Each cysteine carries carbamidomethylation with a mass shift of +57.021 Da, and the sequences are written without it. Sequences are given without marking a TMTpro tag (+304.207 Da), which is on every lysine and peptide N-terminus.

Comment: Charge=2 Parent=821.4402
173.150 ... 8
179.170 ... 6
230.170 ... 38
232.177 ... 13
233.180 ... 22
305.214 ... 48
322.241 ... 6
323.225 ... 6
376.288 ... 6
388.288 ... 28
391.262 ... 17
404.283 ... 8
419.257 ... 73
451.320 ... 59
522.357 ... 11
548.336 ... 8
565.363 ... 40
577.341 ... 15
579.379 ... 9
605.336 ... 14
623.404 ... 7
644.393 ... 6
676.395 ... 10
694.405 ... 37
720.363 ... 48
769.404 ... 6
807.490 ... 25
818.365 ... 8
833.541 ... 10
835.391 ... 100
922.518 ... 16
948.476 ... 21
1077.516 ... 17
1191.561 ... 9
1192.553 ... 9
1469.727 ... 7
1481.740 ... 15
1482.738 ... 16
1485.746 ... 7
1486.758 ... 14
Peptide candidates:
* NWDDIENK - 99%
Mods: only the fixed ones
Molecular formula: C60[13C]14H114N14[15N]4O23
Calculated monoisotopic mass: 1640.8655 Da
Share of listed intensity explained: 68%
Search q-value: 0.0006
From protein: Centrosomal protein 170 (Cep170, A0A0G2K315)
Residues: 1511-1518
Organism: Rattus norvegicus
Measured neutral mass: 1640.866 Da
Assignments:
ion	m/z
whole tag	305.214
a1	391.262
b1	419.257
y1	451.320
y2-NH3	548.336
y2	565.363
a2	577.341
b2	605.336
y3-H2O	676.395
y3	694.405
b3	720.363
y4	807.490
b4-NH3	818.365
b4	835.391
y5	922.518
b5	948.476
b6	1077.516
b7	1191.561

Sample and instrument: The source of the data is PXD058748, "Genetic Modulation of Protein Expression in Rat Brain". The sample under study is from Rattus norvegicus. Recorded for this sample: material: whole brain. The protease here was trypsin. Instrument = Orbitrap Fusion; fragmentation = HCD.